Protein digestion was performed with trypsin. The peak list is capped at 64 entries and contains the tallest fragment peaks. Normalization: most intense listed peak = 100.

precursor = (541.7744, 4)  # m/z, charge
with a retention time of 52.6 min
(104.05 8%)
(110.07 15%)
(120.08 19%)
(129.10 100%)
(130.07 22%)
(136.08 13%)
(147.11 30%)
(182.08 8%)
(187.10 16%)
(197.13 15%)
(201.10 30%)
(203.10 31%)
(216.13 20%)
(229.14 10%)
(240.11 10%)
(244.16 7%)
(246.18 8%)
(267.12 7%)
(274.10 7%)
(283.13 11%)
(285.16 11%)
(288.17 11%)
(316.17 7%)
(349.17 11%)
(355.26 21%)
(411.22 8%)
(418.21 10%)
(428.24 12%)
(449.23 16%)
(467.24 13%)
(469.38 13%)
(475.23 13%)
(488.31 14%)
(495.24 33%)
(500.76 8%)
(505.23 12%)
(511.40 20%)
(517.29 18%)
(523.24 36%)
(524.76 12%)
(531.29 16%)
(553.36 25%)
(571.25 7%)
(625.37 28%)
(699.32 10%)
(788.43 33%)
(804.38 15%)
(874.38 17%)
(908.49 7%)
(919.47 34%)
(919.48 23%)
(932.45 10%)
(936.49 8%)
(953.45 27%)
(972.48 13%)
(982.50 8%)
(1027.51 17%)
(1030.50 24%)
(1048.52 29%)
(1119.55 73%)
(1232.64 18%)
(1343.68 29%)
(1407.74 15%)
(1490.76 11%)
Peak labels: {"y1": 147.11, "y2": 246.18, "y4": 488.31, "y5": 625.37, "y6": 788.43, "y7": 919.47, "y8": 1048.52, "y8++": 524.76, "y9": 1119.55, "y10": 1232.64, "b2": 216.13, "b3": 418.21, "b4": 531.29, "b7": 804.38, "b8": 932.45, "y8-H2O": 1030.50, "y11-NH3": 1343.68, "b9-H2O": 1027.51, "int(SGE)": 274.10, "M immonium": 104.05, "H immonium": 110.07, "Y immonium": 136.08}
Shortlist: {"SKW(ox)LSGEQLAEMYHELVK": "probable"}
Precursor error: +0.7 ppm
Explained intensity: 39%
Bonds covered: 13 of 17
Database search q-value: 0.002
Precursor neutral mass: 2163.068 Da